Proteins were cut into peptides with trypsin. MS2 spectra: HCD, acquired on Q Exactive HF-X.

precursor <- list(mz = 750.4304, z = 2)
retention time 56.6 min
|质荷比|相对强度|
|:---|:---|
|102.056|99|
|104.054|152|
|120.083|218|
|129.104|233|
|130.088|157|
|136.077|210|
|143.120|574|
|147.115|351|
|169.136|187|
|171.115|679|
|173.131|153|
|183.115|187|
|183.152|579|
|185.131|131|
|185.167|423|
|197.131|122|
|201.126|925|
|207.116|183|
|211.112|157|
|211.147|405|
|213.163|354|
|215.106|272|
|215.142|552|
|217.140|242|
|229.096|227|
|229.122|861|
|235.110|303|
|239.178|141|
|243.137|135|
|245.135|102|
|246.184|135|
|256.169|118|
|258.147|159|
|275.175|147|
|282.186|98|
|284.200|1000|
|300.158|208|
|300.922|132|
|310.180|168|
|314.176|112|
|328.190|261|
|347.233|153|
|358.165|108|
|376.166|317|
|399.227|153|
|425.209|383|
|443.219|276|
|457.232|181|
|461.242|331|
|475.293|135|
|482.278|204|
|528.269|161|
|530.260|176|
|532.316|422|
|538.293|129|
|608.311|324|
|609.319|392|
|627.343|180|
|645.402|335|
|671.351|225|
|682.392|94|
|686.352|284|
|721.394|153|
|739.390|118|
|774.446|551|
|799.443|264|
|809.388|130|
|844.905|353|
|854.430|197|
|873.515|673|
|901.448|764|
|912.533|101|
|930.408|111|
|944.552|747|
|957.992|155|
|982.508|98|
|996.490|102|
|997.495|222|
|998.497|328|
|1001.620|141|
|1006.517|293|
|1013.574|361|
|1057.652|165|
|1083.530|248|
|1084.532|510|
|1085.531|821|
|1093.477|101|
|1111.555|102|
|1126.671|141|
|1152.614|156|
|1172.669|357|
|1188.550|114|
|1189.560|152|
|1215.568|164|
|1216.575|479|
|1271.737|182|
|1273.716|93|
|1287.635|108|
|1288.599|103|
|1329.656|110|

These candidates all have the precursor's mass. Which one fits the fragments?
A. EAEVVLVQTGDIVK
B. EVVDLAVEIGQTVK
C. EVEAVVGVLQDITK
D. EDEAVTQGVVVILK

Answer: B

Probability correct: 0.99
Ions assigned:
147.115  y1
246.184  y2
347.233  y3
475.293  y4
532.316  y5
645.402  y6
774.446  y7
873.515  y8
944.552  y9
1172.669  y11
1271.737  y12
229.122  b2
328.190  b3
443.219  b4
627.343  b6
129.104  y1-H2O
130.088  y1-NH3
211.112  b2-H2O
310.180  b3-H2O
425.209  b4-H2O
538.293  b5-H2O
102.056  a1
201.126  a2
300.158  internal DLA
314.176  internal VVD
399.227  internal VDLA
Another precursor seems to contribute: GILMSGSMIFGEQK, 2+, precursor 749.38. Ions: b2 171.115, y2 275.175, b3 284.200, y4 461.242, y5 608.311, y6 721.394, y9 996.490, y10 1083.530